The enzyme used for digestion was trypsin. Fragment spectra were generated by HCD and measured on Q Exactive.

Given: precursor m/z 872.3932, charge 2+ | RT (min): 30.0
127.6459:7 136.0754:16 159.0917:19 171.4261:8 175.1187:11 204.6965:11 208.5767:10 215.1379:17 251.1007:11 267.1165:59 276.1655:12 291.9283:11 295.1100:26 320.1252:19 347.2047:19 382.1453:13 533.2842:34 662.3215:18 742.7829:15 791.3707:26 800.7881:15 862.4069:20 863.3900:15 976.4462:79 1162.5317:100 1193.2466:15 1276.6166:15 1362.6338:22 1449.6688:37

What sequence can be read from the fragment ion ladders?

Taking the precursor at m/z 872.3932 with its charge of 2+, we get a neutral mass of 1742.772 Da.

y ladder as read from the C-terminus, with water plus a proton (19.018) as the base:
y1 175.1187: +156.1009 = R
y2 276.1655: +101.0468 = T
y3 347.2047: +71.0392 = A
y4 533.2842: +186.0795 = W
y5 662.3215: +129.0373 = E
y6 791.3707: +129.0492 = E
y7 862.4069: +71.0362 = A
y8 976.4462: +114.0393 = N
y9 1162.5317: +186.0855 = W
y11 1362.6338: +200.1021 = possibly L/I + S, or T + V
y12 1449.6688: +87.0350 = S
Step from the last y ion to MH+: 294.11 = possibly F + M(+15.99), or M + Y

Reading the b ions from the N-terminus, with a proton (1.007) as the start:
b2 295.1100: +294.1027 = possibly F + M(+15.99), or M + Y
b3 382.1453: +87.0353 = S

What the steps support is [294.1027 Da]S[200.1021 Da]WNAEEWATR; they leave the rest open.

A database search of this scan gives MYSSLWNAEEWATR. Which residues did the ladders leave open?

- MY: calculated 294.104, observed 294.1027
- SL: calculated 200.116, observed 200.1021
Total: 1742.772 Da calculated, 1742.772 Da from the precursor.

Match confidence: 99%
Peak labels: immonium Y (136.0754); immonium W (159.0917); y1 (175.1187); int YS (251.1007); a2 (267.1165); y2 (276.1655); b2 (295.1100); y3 (347.2047); b3 (382.1453); y4 (533.2842); y5 (662.3215); y6 (791.3707); y7 (862.4069); prec-H2O²⁺ (863.3900); y8 (976.4462); y9 (1162.5317); y11 (1362.6338); y12 (1449.6688)